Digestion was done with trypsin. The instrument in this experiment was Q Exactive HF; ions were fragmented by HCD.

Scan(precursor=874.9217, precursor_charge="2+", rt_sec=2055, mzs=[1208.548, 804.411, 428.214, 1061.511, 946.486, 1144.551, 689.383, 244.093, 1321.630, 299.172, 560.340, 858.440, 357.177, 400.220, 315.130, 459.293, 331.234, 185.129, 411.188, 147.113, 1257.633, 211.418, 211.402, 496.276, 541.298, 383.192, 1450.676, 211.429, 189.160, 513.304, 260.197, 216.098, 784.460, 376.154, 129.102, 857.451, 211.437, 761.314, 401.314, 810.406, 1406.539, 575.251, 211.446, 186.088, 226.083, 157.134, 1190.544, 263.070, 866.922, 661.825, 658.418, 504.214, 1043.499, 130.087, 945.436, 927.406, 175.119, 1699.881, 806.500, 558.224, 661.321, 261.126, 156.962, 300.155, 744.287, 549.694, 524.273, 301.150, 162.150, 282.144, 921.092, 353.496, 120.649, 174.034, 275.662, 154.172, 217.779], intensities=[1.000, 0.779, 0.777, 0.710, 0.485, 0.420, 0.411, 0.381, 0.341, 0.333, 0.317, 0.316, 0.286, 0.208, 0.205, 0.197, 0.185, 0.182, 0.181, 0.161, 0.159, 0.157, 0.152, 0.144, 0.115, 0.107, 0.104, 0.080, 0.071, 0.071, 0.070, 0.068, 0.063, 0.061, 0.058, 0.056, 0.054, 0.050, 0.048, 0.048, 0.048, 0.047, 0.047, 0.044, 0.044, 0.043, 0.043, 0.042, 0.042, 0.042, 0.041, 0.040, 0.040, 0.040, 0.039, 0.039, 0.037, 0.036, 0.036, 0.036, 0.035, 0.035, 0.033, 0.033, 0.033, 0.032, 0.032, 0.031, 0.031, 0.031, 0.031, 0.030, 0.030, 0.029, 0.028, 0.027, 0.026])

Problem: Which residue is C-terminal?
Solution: Residue: lysine (K).

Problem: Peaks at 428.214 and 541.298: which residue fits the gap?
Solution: Between the peaks lies a gap of 113.084, matching leucine or isoleucine (L/I), for which the residue mass is 113.084.

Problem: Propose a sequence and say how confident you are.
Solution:
1. LANEIM(ox)DAAN(deam)ETGAAIK [0.99]

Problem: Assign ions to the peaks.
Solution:
  129.102 y1-18
  130.087 y1-17
  147.113 y1
  157.134 a2
  185.129 b2
  186.088 int(AN)
  216.098 int(NE-28)
  226.083 int(NE-18)
  244.093 int(NE)
  260.197 y2
  261.126 int(IM(ox))
  263.070 int(M(ox)D)
  282.144 b3-17
  299.172 b3
  301.150 int(TGAA)
  315.130 int(ANE)
  331.234 y3
  357.177 int(NEI)
  376.154 int(IM(ox)D)
  400.220 a4
  411.188 b4-17
  428.214 b4
  459.293 y5
  504.214 int(NEIM(ox))
  513.304 a5
  524.273 b5-17
  541.298 b5
  560.340 y6
  661.321 y13^2
  661.825 y13^2 iso1
  689.383 y7
  804.411 y8
  945.436 b9
  946.486 y10
  1043.499 y11-18
  1061.511 y11
  1144.551 y12-64
  1190.544 y12-18
  1208.548 y12
  1257.633 y13-64
  1321.630 y13
  1450.676 y14

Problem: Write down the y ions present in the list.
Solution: y1, y2, y3, y5, y6, y7, y8, y10, y11, y12, y13 and y14.

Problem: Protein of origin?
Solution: Small ribosomal subunit protein uS7 (rpsG, P74229), residues 120 to 136.

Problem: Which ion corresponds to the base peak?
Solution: The peak at m/z 1208.548 is assigned to y12, which represents the last 12 residues (MDAANETGAAIK), charge 1+.

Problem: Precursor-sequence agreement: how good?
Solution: Theoretical m/z 874.9222; mass error -0.6 ppm.